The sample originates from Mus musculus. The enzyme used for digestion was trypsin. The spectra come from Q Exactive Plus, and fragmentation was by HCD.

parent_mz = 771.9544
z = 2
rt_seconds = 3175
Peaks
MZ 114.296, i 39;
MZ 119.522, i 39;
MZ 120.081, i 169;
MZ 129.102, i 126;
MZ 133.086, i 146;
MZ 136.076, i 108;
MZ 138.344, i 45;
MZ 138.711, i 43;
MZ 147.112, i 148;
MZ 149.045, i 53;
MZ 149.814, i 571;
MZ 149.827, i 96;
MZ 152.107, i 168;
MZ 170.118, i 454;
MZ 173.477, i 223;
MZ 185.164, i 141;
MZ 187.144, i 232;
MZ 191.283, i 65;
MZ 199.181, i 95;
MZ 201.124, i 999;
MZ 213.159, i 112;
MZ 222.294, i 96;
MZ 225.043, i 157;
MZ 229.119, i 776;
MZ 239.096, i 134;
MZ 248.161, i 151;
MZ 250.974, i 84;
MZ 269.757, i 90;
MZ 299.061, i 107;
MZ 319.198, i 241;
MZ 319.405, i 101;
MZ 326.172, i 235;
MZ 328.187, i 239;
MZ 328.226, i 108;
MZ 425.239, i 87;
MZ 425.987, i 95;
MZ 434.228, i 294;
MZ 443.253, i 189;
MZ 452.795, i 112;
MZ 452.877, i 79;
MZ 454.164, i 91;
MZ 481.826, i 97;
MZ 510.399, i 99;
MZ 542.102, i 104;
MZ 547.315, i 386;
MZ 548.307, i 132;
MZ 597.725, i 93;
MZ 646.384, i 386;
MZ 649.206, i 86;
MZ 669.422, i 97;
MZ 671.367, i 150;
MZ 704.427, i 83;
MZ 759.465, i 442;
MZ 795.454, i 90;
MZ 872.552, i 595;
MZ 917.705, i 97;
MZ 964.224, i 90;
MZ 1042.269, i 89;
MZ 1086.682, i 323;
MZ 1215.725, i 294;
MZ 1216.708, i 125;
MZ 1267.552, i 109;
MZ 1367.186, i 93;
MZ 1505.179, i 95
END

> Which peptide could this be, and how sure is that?
DLVEK(hib)LLVLDATK [fairly high]

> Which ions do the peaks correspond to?
  147.112 y1
  248.161 y2
  319.198 y3
  434.228 y4
  547.315 y5
  646.384 y6
  759.465 y7
  872.552 y8
  1086.682 y9
  1215.725 y10
  229.119 b2
  328.187 b3
  671.367 b5
  129.102 y1-H2O
  201.124 a2
  185.164 LV-CO internal
  213.159 LV internal
  328.226 K(hib)L internal
  425.239 VEK(hib)-H2O internal
  443.253 VEK(hib) internal

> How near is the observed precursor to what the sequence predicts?
The mass error is +1.7 ppm, as the calculated m/z is 771.9531.

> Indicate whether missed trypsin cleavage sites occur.
There are none.

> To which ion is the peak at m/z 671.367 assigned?
m/z 671.367 is b5: the first 5 residues (DLVEK), charge 1+.

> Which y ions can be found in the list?
y1, y2, y3, y4, y5, y6, y7, y8, y9 and y10.